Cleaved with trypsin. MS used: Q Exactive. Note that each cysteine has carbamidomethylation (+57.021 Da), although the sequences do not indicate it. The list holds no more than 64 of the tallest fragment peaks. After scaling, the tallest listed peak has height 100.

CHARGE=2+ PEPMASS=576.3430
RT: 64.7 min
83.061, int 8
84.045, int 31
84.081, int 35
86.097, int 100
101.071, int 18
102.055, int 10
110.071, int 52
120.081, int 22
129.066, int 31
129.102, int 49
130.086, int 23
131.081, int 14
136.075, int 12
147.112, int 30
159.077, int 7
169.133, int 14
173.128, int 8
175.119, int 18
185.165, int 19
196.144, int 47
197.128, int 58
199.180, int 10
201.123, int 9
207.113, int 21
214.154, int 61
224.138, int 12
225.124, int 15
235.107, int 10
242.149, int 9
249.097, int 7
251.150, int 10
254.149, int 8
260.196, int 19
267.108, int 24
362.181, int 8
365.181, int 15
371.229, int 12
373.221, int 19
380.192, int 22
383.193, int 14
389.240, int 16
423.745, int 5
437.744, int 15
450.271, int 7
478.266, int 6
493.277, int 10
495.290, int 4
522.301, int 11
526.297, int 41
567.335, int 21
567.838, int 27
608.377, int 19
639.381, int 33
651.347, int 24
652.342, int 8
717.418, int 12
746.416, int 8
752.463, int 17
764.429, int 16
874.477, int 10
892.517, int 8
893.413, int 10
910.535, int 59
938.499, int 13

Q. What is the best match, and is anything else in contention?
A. QIGTLLHELK
Reliability: 99%
Also possible: none

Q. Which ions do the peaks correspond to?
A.
imm. E-H2O	84.045
imm. K-NH3	84.081
imm. L/I	86.097
a1	101.071
imm. E	102.055
imm. H	110.071
y1-H2O	129.102
y1-NH3	130.086
int(GT-CO)	131.081
y1	147.112
int(GT)	159.077
a2	214.154
b2-H2O	224.138
b2-NH3	225.124
b2	242.149
int(HE-H2O)	249.097
int(LH)	251.150
y2	260.196
int(HE)	267.108
int(LHE-H2O)	362.181
y3-H2O	371.229
b7-H2O^2	373.221
int(LHE)	380.192
b4-NH3	383.193
y3	389.240
b8-H2O^2	437.744
int(LLHE)	493.277
b5-H2O	495.290
y4	526.297
precursor-H2O^2	567.335
precursor-H2O^2 13C	567.838
b6-H2O	608.377
y5	639.381
b7-NH3	746.416
y6	752.463
b8-H2O	874.477
y8-H2O	892.517
y8	910.535